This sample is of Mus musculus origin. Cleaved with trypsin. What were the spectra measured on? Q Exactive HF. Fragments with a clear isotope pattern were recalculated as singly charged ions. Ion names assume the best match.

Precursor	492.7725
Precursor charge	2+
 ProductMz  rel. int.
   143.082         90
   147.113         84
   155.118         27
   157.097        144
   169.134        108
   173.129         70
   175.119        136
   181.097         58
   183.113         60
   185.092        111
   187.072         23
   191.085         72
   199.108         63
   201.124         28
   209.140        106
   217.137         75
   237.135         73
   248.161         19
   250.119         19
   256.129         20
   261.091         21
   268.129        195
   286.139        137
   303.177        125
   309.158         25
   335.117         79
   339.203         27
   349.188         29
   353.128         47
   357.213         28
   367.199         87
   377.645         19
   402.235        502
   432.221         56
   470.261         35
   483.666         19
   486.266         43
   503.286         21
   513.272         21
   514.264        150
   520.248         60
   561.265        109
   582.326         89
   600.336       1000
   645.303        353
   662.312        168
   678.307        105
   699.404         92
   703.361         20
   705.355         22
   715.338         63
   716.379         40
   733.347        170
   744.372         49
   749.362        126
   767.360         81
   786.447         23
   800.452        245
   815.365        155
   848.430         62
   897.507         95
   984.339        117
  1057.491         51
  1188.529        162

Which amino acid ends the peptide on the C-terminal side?
Lysine, K.

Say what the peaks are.
mz,ion
147.113,y(1)
157.097,a(2)
173.129,int TV-CO
181.097,int PT-H2O
183.113,int TV-H2O
185.092,b(2)
199.108,int PT
201.124,int TV
248.161,y(2)
256.129,int TPG
268.129,b(3)-H2O
286.139,b(3)
367.199,b(4)-H2O
402.235,y(4)
503.286,y(5)
582.326,y(6)-H2O
600.336,y(6)
699.404,y(7)
800.452,y(8)
897.507,y(9)

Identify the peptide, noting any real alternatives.
SPTVPTPGTK
Confidence: very high, 99%
Could also be: none

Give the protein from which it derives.
Calmodulin-regulated spectrin-associated protein 1 (Camsap1, A2AHC3), residues 1041 to 1050.